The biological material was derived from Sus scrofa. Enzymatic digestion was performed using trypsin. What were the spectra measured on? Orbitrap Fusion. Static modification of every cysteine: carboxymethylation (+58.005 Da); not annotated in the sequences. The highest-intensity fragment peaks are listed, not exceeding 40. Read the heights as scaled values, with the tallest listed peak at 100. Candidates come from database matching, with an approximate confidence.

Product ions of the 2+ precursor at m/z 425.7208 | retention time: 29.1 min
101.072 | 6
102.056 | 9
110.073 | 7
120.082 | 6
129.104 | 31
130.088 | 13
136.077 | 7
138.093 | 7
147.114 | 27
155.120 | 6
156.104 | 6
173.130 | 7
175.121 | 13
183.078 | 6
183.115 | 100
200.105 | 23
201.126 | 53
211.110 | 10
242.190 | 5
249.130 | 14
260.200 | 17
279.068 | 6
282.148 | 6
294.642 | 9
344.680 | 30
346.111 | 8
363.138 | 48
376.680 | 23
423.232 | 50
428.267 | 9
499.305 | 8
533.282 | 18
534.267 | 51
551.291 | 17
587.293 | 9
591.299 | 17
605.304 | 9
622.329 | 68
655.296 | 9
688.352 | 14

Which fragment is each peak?
| m/z | ion |
|---|---|
| 147.11 | y(1) |
| 260.20 | y(2) |
| 423.23 | y(3) |
| 551.29 | y(4) |
| 622.33 | y(5) |
| 129.10 | y(1)-H2O |
| 130.09 | y(1)-NH3 |
| 242.19 | y(2)-H2O |
| 533.28 | y(4)-H2O |
| 534.27 | y(4)-NH3 |
| 605.30 | y(5)-NH3 |
| 211.11 | b(2)-H2O |
| 282.15 | b(3)-H2O |
| 102.06 | a(1) |
| 201.13 | a(2) |
| 200.11 | int AQ |
| 363.14 | int AQM(+31.99) |
| 101.07 | immonium Q |

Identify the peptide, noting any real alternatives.
EVAQM(+31.99)LK, probability 90%

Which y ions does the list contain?
y1, y2, y3, y4 and y5.

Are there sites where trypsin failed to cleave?
Missed sites: 0.

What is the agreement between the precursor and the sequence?
The deviation from the calculated m/z of 425.7206 is +0.5 ppm.